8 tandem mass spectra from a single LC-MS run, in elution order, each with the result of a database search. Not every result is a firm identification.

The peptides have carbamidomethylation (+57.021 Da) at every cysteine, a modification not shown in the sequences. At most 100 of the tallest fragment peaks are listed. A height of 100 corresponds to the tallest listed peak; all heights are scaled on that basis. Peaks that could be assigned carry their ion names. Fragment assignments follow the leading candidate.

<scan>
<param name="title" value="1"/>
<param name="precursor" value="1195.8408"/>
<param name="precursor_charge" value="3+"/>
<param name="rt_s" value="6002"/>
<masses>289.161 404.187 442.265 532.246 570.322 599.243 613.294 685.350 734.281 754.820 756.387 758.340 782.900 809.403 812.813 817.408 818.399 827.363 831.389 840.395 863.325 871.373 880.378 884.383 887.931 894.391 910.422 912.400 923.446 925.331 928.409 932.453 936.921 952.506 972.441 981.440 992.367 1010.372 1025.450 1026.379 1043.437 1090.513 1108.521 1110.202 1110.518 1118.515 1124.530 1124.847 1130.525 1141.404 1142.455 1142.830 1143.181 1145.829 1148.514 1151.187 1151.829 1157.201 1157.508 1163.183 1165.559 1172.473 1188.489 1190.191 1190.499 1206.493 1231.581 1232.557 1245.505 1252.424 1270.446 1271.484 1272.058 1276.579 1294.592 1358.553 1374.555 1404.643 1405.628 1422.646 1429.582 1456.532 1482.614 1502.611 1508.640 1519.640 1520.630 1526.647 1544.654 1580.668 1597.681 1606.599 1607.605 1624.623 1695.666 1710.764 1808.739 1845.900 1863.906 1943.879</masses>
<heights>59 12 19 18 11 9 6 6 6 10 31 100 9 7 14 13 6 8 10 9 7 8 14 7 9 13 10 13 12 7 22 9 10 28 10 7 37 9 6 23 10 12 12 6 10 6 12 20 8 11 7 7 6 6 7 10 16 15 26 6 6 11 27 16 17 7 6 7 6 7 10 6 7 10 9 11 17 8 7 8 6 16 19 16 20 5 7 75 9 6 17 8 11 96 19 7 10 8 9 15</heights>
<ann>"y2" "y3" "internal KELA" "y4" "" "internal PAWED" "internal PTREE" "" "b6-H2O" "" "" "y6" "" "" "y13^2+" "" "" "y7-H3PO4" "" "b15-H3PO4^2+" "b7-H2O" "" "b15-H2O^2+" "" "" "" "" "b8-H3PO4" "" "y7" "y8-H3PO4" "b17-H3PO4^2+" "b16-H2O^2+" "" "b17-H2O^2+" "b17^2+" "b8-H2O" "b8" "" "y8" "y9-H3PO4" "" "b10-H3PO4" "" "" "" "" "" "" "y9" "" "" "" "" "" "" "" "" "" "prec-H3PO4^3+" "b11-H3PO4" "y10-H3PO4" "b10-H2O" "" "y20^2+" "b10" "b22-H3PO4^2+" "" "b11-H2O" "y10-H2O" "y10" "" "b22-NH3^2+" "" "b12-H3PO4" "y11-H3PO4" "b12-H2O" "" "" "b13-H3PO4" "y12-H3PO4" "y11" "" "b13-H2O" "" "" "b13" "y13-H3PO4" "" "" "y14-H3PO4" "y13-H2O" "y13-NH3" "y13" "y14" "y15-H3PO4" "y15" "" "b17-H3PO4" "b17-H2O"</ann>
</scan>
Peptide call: ETS[Phospho]PTREEPVGEQKELAPAWEDTS[Phospho]PEQDNR
Match confidence: moderate, 75%
Not ruled out: ET[Phospho]SPTREEPVGEQKELAPAWEDTS[Phospho]PEQDNR [very low, 15%]; ETSPT[Phospho]REEPVGEQKELAPAWEDTS[Phospho]PEQDNR [very low, 5%]
The fragments leave the site open.

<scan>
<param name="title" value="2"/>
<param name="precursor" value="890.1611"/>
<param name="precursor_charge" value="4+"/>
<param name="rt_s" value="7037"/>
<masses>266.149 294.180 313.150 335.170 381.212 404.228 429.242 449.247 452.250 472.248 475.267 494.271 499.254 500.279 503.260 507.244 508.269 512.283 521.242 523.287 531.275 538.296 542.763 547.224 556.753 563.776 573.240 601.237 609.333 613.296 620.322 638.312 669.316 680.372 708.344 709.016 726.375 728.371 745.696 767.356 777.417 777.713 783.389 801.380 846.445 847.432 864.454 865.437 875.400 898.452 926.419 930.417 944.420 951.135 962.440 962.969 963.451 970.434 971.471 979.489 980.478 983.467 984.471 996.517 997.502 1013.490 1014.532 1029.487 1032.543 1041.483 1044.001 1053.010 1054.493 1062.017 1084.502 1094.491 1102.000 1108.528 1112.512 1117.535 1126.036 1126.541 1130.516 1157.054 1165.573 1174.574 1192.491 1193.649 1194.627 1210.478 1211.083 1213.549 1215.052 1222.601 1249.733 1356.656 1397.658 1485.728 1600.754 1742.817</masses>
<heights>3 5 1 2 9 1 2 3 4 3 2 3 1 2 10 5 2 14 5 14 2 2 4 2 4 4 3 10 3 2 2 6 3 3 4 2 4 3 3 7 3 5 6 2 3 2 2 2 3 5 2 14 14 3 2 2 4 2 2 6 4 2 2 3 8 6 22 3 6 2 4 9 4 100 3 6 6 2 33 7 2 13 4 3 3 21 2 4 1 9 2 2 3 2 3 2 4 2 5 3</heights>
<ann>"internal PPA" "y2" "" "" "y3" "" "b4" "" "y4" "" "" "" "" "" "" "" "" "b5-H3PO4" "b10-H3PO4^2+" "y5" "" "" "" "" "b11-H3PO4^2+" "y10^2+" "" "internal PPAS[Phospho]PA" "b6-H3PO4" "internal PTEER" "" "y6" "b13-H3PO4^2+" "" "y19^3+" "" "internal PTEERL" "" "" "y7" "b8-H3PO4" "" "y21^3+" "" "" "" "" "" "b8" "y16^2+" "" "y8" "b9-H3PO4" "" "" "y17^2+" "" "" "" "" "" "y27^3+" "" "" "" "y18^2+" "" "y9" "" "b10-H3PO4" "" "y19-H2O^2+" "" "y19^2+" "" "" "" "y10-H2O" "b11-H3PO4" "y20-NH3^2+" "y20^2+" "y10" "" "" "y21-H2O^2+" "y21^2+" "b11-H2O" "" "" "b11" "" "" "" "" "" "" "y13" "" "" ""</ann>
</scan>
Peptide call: AKTQT[Phospho]PPAS[Phospho]PAPQPTEERLPSSPVYEDAASFK
Match confidence: high, 95%
Mods: phosphorylation on T5 and phosphorylation on S9; Mass error: -0.3 ppm; Bonds covered: 19 of 31; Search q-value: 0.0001; Taxon: Macaca mulatta; Stretches of unproven order: A1-Q4, P6-A8, S9-A11, E17-L19, P20-S22, F31-K32

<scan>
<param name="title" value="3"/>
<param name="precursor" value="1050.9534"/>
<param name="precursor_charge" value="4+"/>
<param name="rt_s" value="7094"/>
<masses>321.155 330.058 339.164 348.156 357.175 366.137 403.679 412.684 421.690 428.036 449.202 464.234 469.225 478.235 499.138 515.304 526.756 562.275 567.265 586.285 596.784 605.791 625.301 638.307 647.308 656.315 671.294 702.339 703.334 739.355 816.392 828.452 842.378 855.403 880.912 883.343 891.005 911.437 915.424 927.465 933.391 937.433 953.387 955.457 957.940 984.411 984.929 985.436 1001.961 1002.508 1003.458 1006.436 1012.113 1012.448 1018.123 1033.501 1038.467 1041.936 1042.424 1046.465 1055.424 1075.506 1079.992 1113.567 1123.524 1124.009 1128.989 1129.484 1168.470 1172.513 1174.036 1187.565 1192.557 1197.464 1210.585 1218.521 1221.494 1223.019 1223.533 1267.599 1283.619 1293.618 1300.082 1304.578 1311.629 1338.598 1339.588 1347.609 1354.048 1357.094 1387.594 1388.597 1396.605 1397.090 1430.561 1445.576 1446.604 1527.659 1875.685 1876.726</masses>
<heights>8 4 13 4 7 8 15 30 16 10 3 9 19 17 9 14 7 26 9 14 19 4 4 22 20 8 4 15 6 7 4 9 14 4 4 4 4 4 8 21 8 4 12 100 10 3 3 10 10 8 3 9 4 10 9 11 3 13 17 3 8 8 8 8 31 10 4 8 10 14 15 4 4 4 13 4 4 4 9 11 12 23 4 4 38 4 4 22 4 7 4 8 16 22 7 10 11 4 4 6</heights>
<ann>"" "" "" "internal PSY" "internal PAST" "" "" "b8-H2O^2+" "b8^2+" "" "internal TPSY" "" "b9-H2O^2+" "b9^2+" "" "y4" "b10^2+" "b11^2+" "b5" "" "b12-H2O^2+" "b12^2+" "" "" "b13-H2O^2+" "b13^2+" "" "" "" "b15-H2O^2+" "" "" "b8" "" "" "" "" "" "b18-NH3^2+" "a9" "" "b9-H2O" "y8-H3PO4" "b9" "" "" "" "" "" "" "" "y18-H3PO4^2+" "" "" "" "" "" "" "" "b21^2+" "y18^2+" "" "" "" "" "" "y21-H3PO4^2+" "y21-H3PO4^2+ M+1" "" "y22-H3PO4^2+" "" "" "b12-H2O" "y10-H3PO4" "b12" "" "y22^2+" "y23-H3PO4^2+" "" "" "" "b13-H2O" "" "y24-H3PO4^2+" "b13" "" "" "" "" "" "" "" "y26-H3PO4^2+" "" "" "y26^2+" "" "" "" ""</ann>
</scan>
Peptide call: SRGEHSSTLPASTPSYTSGTSPTSLSSLEEDS[Phospho]DSS[Phospho]PSRR
Match confidence: very low, 25%
Not ruled out: SRGEHSSTLPASTPSYTSGTSPTSLSSLEEDSDS[Phospho]S[Phospho]PSRR [very low, 15%]; SRGEHSSTLPASTPSYTSGTSPTS[Phospho]LSSLEEDSDSS[Phospho]PSRR [very low, 10%]; SRGEHSSTLPASTPSYTSGTSPTSLS[Phospho]SLEEDSDSS[Phospho]PSRR [very low, 10%]
The fragments leave the site open.

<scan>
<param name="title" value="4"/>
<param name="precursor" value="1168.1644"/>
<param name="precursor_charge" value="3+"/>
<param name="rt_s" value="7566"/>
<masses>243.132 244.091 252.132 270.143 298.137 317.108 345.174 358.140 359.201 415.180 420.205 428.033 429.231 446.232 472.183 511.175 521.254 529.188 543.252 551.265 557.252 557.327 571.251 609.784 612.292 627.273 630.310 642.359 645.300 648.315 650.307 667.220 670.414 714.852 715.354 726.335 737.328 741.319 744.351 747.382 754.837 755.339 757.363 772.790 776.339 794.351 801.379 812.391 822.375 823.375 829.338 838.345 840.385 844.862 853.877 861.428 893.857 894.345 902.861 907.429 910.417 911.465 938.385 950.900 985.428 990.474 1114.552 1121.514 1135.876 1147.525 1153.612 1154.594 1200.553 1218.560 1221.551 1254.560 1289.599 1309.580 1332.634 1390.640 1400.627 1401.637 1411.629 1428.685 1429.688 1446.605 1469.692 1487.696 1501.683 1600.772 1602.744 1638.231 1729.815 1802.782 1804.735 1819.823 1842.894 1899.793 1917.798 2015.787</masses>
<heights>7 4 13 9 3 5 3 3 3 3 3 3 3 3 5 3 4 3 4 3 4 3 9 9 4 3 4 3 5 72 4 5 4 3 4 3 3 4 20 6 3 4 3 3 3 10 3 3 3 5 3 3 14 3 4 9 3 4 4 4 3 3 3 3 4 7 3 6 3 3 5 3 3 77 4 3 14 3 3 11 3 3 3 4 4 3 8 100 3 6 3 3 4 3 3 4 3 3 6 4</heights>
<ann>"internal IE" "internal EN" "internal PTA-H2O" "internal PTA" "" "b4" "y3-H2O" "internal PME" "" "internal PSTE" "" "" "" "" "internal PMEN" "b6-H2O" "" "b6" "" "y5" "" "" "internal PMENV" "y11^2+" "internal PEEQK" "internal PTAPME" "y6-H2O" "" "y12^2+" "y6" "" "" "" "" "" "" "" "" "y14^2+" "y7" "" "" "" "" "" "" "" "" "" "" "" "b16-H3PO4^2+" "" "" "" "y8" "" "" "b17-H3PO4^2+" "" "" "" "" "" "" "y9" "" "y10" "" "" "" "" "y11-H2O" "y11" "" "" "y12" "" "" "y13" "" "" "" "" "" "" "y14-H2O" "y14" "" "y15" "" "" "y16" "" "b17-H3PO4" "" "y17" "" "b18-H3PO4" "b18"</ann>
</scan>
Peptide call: GGDSPDSS[Phospho]PEEQKS[Phospho]VIEIPTAPMENVPSTESK
Match confidence: low, 40%
Not ruled out: GGDSPDS[Phospho]S[Phospho]PEEQKSVIEIPTAPMENVPSTESK [very low, 30%]; GGDSPDS[Phospho]SPEEQKS[Phospho]VIEIPTAPMENVPSTESK [very low, 10%]
The fragments leave the site open.

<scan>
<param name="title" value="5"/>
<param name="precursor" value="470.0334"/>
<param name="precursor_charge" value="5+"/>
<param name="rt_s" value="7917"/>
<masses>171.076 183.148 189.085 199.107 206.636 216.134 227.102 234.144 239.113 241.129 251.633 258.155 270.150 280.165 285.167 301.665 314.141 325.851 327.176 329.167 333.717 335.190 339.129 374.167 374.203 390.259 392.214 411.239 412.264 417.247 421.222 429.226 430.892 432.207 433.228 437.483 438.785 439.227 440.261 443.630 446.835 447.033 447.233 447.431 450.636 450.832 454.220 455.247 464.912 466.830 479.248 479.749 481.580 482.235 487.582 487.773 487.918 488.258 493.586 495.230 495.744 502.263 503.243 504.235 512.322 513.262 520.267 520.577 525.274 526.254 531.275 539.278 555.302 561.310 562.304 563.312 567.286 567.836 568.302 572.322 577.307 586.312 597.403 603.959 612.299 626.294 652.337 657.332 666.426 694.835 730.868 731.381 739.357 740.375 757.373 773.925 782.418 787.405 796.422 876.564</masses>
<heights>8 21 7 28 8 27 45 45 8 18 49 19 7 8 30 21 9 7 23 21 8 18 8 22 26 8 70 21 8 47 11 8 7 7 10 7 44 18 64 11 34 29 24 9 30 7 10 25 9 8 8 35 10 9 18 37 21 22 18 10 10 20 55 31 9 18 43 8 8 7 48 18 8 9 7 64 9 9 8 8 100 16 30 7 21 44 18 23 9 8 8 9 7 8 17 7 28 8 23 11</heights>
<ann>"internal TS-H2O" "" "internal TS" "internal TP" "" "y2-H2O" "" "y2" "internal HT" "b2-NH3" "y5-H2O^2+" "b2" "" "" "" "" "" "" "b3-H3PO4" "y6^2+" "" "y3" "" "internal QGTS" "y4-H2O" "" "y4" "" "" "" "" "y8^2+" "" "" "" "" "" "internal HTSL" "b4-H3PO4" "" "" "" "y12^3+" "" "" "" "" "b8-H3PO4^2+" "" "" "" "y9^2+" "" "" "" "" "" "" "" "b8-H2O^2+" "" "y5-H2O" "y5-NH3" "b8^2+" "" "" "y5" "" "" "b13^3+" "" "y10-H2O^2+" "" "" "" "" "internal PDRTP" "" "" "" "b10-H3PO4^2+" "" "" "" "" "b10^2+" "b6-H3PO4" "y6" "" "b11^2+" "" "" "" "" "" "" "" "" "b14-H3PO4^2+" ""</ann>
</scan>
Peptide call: TRS[Phospho]LPDRTPFHTSLHQGTSK
Match confidence: very high, 98%
Mods: phosphorylation on S3; Mass error: +1.2 ppm; Bonds covered: 11 of 19; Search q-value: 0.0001; Stretches of unproven order: T1-R2, S3-T8, P9-F10, S19-K20

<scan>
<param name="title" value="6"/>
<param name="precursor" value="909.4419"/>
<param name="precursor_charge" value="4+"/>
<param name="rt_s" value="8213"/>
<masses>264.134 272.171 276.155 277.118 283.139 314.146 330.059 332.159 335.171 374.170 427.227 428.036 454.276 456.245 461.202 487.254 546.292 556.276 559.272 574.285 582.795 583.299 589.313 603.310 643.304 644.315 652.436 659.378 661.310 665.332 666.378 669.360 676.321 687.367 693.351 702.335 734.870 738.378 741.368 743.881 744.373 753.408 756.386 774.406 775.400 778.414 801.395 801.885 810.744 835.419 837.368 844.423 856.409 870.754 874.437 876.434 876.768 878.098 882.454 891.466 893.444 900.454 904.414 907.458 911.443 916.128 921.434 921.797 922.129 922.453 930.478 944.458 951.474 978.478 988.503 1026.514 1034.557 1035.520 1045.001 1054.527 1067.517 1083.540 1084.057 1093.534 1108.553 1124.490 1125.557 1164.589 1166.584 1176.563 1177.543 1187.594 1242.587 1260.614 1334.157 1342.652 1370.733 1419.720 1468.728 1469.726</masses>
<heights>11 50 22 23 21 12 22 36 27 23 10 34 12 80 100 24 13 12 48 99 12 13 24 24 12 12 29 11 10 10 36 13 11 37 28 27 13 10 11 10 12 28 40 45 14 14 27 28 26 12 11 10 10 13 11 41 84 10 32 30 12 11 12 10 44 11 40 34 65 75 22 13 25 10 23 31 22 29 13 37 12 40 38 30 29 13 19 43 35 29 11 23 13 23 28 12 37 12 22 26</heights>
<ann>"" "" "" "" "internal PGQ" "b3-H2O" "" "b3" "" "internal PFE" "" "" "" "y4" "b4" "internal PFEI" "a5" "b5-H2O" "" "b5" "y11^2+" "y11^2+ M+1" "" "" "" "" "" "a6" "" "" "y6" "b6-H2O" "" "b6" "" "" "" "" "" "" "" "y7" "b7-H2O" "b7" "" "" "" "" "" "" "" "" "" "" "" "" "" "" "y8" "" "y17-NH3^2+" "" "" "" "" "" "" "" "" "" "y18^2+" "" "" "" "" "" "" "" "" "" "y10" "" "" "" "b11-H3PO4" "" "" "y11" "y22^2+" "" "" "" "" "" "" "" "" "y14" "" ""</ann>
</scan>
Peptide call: SPFEIISPPAS[Phospho]PPEM[Oxidation]VGQRVPSAPGQESPIPDPK
Match confidence: moderate, 80%
Not ruled out: SPFEIIS[Phospho]PPASPPEM[Oxidation]VGQRVPSAPGQESPIPDPK [very low, 5%]
The fragments leave the site open.

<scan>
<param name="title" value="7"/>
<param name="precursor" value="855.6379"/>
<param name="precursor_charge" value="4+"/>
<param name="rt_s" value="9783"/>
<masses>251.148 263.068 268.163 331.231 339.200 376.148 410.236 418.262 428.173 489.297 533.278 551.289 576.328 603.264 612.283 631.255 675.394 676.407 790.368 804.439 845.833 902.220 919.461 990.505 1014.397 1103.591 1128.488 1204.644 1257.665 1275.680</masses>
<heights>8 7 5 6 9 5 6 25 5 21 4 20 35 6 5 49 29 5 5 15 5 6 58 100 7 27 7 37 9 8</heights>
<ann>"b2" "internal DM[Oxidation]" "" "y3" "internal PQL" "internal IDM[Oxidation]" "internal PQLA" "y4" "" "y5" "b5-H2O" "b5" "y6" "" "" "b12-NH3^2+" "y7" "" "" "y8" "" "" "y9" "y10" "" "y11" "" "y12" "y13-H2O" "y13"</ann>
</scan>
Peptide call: HLSNVSSTGS[Phospho]IDM[Oxidation]VDS[Phospho]PQLATLADEVSASLAK
Match confidence: very low, 15%
Not ruled out: HLSNVSS[Phospho]TGSIDM[Oxidation]VDS[Phospho]PQLATLADEVSASLAK [very low, 15%]; HLSNVS[Phospho]STGSIDM[Oxidation]VDS[Phospho]PQLATLADEVSASLAK [very low, 10%]; HLS[Phospho]NVSSTGSIDM[Oxidation]VDS[Phospho]PQLATLADEVSASLAK [very low, 10%]
The fragments leave the site open.

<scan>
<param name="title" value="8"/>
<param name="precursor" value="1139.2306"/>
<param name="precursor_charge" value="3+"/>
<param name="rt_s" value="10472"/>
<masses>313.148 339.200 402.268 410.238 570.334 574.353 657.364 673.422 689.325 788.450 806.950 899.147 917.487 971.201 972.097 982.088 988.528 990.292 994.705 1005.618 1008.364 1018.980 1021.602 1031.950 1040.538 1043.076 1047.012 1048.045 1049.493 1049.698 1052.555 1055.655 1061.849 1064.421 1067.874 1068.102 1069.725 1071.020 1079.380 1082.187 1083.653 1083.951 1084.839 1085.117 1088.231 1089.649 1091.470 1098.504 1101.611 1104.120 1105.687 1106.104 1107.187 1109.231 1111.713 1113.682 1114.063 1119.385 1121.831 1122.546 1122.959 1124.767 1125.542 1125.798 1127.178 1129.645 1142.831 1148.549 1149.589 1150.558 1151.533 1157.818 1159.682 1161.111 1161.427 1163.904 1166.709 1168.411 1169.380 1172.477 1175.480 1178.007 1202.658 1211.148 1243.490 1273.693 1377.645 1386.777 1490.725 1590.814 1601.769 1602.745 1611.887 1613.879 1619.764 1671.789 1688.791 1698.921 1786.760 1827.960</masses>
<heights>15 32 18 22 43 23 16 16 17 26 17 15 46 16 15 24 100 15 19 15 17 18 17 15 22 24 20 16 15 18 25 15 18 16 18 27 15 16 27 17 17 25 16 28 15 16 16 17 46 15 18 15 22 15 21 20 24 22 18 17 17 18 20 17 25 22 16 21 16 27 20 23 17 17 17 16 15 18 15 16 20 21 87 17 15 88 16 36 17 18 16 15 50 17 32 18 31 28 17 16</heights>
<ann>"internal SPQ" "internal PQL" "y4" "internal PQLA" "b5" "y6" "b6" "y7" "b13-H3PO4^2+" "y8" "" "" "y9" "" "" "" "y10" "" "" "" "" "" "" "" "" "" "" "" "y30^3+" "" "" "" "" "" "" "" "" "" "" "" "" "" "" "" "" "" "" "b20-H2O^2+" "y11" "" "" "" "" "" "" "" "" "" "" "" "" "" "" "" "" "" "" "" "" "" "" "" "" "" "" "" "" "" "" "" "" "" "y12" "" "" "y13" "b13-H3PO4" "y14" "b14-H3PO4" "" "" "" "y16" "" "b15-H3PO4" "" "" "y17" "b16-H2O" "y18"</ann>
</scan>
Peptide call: RLSNVSS[Phospho]SGS[Phospho]INLLESPQLATLAEDVTAALAK
Match confidence: very low, 35%
Not ruled out: RLSNVSSS[Phospho]GS[Phospho]INLLESPQLATLAEDVTAALAK [very low, 30%]; RLSNVSS[Phospho]S[Phospho]GSINLLESPQLATLAEDVTAALAK [very low, 20%]
The fragments leave the site open.

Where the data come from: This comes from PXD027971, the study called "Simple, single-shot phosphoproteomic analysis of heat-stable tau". The study's record names Macaca mulatta and Rattus norvegicus. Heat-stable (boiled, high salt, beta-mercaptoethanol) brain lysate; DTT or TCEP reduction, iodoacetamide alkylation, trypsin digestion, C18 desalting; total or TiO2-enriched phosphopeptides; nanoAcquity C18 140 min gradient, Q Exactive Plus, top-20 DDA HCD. enzyme=trypsin.